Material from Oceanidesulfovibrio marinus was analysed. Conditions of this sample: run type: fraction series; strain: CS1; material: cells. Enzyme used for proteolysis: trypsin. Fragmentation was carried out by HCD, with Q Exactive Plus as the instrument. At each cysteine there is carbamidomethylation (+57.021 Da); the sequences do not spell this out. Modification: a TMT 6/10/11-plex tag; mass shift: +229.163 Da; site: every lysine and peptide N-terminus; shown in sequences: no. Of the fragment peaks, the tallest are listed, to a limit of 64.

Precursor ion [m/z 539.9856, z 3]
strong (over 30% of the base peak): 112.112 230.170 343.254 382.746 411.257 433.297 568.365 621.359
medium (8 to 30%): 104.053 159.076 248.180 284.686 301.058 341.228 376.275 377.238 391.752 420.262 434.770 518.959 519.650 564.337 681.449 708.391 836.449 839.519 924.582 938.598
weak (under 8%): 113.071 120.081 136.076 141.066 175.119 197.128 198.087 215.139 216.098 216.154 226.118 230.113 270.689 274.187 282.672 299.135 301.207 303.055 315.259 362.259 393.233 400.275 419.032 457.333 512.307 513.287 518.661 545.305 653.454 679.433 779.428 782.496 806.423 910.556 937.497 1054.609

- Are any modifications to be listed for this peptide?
  No.

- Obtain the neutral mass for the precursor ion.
  1616.935 Da, the result of (m/z minus 1.00728) times 3.

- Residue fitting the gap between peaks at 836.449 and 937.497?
  A gap of 101.048 fits threonine (T), residue mass 101.048.

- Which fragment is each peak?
  - 376.275: y1 +K
- 433.297: y2 +G
- 564.337: y3 +M
- 282.672: y3²⁺
- 621.359: y4 +G
- 708.391: y5 +S
- 779.428: y6 +A
- 836.449: y7 +G
- 937.497: y8 +T
- 343.254: b1 +I
- 568.365: b3 +PQ
- 681.449: b4 +I
- 782.496: b5 +T
- 839.519: b6 +G
- 910.556: b7 +A
- 1054.609: b9 +SG
- 315.259: a1
- 653.454: a4
- 141.066: internal TG-H2O
- 159.076: internal TG
- 197.128: internal IT-H2O
- 198.087: internal GAS-H2O
- 215.139: internal IT
- 216.098: internal GAS
- 226.118: internal PQ
- 230.113: internal TGA
- 104.053: imm M
- 230.170: intact tag

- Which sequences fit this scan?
  #1 IPQITGASGMGK: almost certain, 99%

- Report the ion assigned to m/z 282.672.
  The peak at m/z 282.672 belongs to y3²⁺, i.e. the last 3 residues (MGK), charge 2+.